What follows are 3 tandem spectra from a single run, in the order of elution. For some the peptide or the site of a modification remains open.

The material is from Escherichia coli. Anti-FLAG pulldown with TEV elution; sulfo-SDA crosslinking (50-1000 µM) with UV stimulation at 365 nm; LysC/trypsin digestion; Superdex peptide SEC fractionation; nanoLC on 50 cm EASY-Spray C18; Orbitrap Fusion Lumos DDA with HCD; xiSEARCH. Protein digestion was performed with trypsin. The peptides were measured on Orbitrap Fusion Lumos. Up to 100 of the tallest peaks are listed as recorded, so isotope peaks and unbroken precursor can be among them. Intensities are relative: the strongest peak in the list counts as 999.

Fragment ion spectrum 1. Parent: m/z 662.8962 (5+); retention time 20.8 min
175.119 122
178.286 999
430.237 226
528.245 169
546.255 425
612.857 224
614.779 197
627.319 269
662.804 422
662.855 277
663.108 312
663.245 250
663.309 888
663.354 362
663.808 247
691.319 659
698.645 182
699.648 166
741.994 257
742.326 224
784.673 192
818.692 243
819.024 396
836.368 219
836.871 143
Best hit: APEFTPSQTEEGDLHYGHGEAGTHAPGM(+15.99)SQR, tentative, 60% or other, tentative, 40%
Observed mass: 3309.445 Da
Matched peaks:
m/z 175.119: y1
m/z 691.319: y6
m/z 836.368: y16^2+
m/z 698.645: y20^3+
m/z 784.673: y22^3+
m/z 546.255: b5
m/z 627.319: y6-CH4SO
m/z 528.245: b5-H2O
m/z 836.871: y16^2+ M+1

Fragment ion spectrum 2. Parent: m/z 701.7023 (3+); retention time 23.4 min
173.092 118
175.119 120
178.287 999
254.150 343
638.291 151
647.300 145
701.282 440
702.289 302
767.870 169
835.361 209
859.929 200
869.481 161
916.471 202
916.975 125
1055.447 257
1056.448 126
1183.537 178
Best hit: ATVILAHTIKGYGMGDAAEGK, good, 90%
Intensity explained: 49%
Protein match: Pyruvate dehydrogenase E1 component (aceE, P0AFG9)
Protein positions: 384-404
Observed mass: 2102.085 Da
Matched peaks:
m/z 647.300: y7
m/z 835.361: y9
m/z 1055.447: y11
m/z 1183.537: y12
m/z 767.870: y15^2+
m/z 859.929: y17^2+
m/z 916.471: y18^2+
m/z 173.092: b2
m/z 254.150: b3-H2O
m/z 916.975: y18^2+ M+1
m/z 1056.448: y11 M+1

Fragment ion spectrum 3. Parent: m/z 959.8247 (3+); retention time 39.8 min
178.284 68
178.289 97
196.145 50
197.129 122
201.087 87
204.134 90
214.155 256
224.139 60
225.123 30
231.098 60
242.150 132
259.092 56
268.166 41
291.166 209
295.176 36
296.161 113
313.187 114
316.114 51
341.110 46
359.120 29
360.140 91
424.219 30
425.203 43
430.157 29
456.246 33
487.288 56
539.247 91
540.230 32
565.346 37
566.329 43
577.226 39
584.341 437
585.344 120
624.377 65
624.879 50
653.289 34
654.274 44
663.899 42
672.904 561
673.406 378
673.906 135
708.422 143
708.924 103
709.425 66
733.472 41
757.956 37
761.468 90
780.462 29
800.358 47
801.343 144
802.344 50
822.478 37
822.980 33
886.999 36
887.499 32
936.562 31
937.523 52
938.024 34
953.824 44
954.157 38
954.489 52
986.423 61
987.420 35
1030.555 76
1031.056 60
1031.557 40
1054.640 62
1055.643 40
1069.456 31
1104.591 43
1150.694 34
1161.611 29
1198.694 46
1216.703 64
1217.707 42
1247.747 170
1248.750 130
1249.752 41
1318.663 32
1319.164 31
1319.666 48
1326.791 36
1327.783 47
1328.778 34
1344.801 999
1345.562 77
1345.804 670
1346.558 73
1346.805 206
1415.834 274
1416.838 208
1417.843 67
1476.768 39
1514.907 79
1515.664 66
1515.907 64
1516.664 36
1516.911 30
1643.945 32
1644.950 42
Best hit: QLAEDNFGETEEVAPPTLRPVPPVSGK, firm, 99%
Intensity explained: 91%
Protein match: PEP-dependent dihydroxyacetone kinase, phosphoryl donor subunit DhaM (dhaM, P37349)
Protein positions: 233-259
Observed mass: 2876.452 Da
Matched peaks:
m/z 204.134: y2
m/z 291.166: y3
m/z 487.288: y5
m/z 584.341: y6
m/z 780.462: y8
m/z 936.562: y9
m/z 1150.694: y11
m/z 1247.747: y12
m/z 624.377: y12^2+
m/z 1344.801: y13
m/z 672.904: y13^2+
m/z 1415.834: y14
m/z 708.422: y14^2+
m/z 1514.907: y15
m/z 757.956: y15^2+
m/z 1643.945: y16
m/z 822.478: y16^2+
m/z 886.999: y17^2+
m/z 937.523: y18^2+
m/z 1030.555: y20^2+
m/z 1318.663: y25^2+
m/z 242.150: b2
m/z 313.187: b3
m/z 566.329: y6-H2O
m/z 1326.791: y13-H2O
m/z 1327.783: y13-NH3
m/z 663.899: y13-H2O^2+
m/z 224.139: b2-H2O
m/z 225.123: b2-NH3
m/z 295.176: b3-H2O
m/z 296.161: b3-NH3
m/z 424.219: b4-H2O
m/z 425.203: b4-NH3
m/z 539.247: b5-H2O
m/z 540.230: b5-NH3
m/z 653.289: b6-H2O
m/z 654.274: b6-NH3
m/z 800.358: b7-H2O
m/z 801.343: b7-NH3
m/z 986.423: b9-H2O
m/z 1345.562: b12-H2O
m/z 1515.664: b14-H2O
m/z 214.155: a2
m/z 953.824: precursor-H2O^3+
m/z 197.129: internal PV
m/z 201.087: internal AE
m/z 231.098: internal ET
m/z 259.092: internal EE
m/z 268.166: internal VAP
m/z 316.114: internal AED
m/z 341.110: internal EDN-H2O
m/z 359.120: internal EDN
m/z 360.140: internal ETE
m/z 430.157: internal AEDN
m/z 565.346: internal PPTLR
m/z 585.344: y6 M+1
m/z 624.879: y12^2+ M+1
m/z 673.406: y13^2+ M+1
m/z 673.906: y13^2+ M+2
m/z 708.924: y14^2+ M+1
m/z 709.425: y14^2+ M+2
m/z 802.344: b7-NH3 M+1
m/z 822.980: y16^2+ M+1
m/z 887.499: y17^2+ M+1
m/z 938.024: y18^2+ M+1
m/z 954.157: precursor-H2O^3+ M+1
m/z 954.489: precursor-H2O^3+ M+2
m/z 987.420: b9-H2O M+1
m/z 1031.056: y20^2+ M+1
m/z 1031.557: y20^2+ M+2
m/z 1248.750: y12 M+1
m/z 1249.752: y12 M+2
m/z 1319.164: y25^2+ M+1
m/z 1319.666: y25^2+ M+2
m/z 1328.778: y13-NH3 M+1
m/z 1345.804: y13 M+1
m/z 1346.558: b12-H2O M+1
m/z 1346.805: y13 M+2
m/z 1416.838: y14 M+1
m/z 1417.843: y14 M+2
m/z 1515.907: y15 M+1
m/z 1516.664: b14-H2O M+1
m/z 1516.911: y15 M+2
m/z 1644.950: y16 M+1